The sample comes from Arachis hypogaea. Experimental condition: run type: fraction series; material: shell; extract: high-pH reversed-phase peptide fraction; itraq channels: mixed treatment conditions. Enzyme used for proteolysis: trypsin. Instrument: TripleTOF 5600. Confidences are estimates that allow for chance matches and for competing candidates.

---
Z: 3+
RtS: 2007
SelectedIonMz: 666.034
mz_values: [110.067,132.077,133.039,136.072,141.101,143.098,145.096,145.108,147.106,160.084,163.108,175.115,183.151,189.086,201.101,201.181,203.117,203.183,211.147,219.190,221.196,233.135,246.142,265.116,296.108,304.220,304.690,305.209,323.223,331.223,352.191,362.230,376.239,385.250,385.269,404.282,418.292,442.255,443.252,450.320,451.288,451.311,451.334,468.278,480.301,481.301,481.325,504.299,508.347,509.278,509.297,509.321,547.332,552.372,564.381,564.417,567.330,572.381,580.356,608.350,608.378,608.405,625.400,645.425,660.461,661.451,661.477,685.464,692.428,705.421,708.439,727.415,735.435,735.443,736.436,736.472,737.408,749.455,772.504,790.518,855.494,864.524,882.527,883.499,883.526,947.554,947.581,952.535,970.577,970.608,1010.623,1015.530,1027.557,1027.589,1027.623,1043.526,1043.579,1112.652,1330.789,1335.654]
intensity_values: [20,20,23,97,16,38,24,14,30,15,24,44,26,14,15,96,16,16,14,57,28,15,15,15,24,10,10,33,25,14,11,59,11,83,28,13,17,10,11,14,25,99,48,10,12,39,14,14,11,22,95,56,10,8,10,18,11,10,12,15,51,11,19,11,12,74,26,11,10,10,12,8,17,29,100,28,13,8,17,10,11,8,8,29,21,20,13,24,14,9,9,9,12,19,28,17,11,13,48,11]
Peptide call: (+304.21)-GFVQFC(+57.02)YEPIK(+304.21) (confidence 99%)
Matched intensity: 26%; Cleavages seen: 8 of 10; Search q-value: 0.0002; Order taken from the database: Y7-E8, P9-I10
Fragment annotation: 451.311 (y1), 661.451 (y3), 362.230 (b1), 509.297 (b2), 608.378 (b3), 736.436 (b4), 883.499 (b5), 1043.526 (b6), 1335.654 (b8), 468.278 (y5-H2O(2+)), 481.301 (a2), 1015.530 (a6), 305.209 (intact tag)